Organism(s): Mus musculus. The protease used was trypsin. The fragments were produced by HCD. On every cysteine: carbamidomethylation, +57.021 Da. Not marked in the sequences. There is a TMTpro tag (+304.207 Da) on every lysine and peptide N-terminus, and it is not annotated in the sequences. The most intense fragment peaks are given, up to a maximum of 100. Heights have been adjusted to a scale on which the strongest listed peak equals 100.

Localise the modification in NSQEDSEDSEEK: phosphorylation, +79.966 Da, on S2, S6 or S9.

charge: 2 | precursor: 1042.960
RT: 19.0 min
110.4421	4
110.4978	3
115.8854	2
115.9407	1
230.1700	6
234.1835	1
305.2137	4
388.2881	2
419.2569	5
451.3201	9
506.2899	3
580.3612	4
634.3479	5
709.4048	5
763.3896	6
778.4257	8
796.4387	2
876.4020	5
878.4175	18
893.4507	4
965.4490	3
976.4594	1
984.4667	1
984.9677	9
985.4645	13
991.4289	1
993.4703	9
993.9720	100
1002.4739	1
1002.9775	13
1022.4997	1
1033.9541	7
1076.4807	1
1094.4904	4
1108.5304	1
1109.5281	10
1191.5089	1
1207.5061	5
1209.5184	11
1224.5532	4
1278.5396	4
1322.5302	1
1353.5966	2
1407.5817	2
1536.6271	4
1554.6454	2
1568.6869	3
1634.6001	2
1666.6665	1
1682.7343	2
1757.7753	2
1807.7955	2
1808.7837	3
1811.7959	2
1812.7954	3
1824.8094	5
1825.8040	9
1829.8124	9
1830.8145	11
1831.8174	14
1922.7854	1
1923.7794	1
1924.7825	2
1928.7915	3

NSQEDSEDS(+79.97)EEK, modified at S9. Ion(s) y4 at 876.4020, b7 at 1094.4904 and b8 at 1209.5184: match for S9, no match for S6. b4 at 763.3896, b5 at 878.4175 and b8 at 1209.5184 can be explained by S9 but not by S2.

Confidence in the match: confident
Ions assigned: 305.2137: cleaved tag, 419.2569: b1, 451.3201: y1, 506.2899: b2, 580.3612: y2, 634.3479: b3, 709.4048: y3, 763.3896: b4, 778.4257: y4-H3PO4, 876.4020: y4, 878.4175: b5, 893.4507: y5-H3PO4, 965.4490: b6, 991.4289: y5, 993.9720: precursor-H3PO4 2+, 1022.4997: y6-H3PO4, 1033.9541: precursor-H2O 2+, 1076.4807: b7-H2O, 1094.4904: b7, 1109.5281: y7-H3PO4, 1191.5089: b8-H2O, 1207.5061: y7, 1209.5184: b8, 1224.5532: y8-H3PO4, 1278.5396: b9-H3PO4, 1322.5302: y8, 1353.5966: y9-H3PO4, 1407.5817: b10-H3PO4, 1536.6271: b11-H3PO4, 1568.6869: y11-H3PO4, 1634.6001: b11, 1666.6665: y11